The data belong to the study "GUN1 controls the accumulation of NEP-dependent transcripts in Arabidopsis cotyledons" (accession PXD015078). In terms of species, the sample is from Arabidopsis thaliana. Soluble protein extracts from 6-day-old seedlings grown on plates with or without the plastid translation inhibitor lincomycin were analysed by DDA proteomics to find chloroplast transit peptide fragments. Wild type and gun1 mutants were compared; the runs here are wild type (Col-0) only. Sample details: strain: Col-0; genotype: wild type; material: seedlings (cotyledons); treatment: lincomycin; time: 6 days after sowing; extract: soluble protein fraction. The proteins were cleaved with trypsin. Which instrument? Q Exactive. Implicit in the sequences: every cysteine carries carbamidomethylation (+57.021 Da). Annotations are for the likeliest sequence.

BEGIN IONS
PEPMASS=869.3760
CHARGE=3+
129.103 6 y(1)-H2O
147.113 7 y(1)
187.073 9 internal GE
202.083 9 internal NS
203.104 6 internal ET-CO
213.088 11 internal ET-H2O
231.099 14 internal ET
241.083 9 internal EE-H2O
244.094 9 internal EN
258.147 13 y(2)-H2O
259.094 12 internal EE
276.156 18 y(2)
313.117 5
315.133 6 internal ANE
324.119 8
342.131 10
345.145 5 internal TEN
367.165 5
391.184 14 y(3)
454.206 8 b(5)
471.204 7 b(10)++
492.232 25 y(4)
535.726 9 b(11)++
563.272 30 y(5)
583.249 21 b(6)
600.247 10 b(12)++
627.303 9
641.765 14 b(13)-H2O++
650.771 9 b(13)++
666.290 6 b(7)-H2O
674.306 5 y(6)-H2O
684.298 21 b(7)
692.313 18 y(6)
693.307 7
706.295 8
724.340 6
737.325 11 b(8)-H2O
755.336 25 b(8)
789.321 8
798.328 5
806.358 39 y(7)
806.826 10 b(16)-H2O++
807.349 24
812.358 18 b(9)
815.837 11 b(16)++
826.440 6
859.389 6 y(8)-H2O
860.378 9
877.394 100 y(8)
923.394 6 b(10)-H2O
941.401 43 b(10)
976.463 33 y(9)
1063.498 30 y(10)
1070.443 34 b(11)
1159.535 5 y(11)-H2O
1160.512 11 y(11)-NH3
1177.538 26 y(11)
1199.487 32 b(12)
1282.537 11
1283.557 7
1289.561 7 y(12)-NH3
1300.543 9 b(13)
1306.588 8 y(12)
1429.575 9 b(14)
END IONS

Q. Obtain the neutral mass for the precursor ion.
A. Applying (m/z − 1.00728) × 3 yields 2605.106 Da.

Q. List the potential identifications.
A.
1. SGATHETAGEEETENSVANEATDEK | 99%

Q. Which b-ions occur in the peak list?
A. b5, b6, b7, b8, b9, b10, b11, b12, b13, b14 and b16.

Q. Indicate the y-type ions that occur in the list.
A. y1, y2, y3, y4, y5, y6, y7, y8, y9, y10, y11 and y12.

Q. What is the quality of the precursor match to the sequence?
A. Computed m/z 869.3706, giving +6.2 ppm error.

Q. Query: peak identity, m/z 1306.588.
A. For m/z 1306.588, the assignment is y(12): the last 12 residues (ENSVANEATDEK), charge 1+.